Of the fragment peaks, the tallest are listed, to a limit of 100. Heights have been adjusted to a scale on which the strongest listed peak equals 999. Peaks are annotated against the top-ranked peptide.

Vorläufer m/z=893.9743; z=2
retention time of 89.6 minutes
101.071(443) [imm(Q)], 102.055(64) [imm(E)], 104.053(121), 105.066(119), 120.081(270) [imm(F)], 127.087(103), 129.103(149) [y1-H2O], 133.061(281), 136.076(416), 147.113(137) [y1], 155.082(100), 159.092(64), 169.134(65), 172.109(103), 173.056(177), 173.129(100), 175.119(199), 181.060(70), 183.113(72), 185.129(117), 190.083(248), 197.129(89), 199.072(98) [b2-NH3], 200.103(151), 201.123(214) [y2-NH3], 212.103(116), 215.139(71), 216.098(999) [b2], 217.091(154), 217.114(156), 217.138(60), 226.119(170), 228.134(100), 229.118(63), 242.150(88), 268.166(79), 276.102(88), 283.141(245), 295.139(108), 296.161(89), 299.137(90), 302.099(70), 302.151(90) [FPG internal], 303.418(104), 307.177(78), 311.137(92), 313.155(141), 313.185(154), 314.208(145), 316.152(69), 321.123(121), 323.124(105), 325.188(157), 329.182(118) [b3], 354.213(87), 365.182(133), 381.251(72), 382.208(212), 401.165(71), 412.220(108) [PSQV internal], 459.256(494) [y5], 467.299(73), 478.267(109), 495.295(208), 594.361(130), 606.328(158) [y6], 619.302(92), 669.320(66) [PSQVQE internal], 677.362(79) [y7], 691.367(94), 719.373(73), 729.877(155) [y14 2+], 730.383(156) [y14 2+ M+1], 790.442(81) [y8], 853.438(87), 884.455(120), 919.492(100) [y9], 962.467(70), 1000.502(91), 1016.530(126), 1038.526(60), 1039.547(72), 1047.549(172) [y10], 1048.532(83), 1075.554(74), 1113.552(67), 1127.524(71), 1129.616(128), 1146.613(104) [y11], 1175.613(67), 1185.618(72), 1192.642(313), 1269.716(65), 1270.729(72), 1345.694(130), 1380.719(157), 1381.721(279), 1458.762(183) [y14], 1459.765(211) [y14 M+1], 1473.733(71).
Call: SQIPSQVQELAFPGSAK
Certainty: very high, 99%
PTMs: none | Theoretical neutral mass: 1785.9261 Da | Precursor error: +4.4 ppm | Share of listed intensity explained: 34% | Backbone bonds with an ion: 10 of 16 | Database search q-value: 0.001 | Neutral mass: 1785.934 Da | Stretches of unproven order: S1-Q2, P4-Q6, P13-A16

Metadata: enzyme=trypsin. Peptides were fragmented with HCD.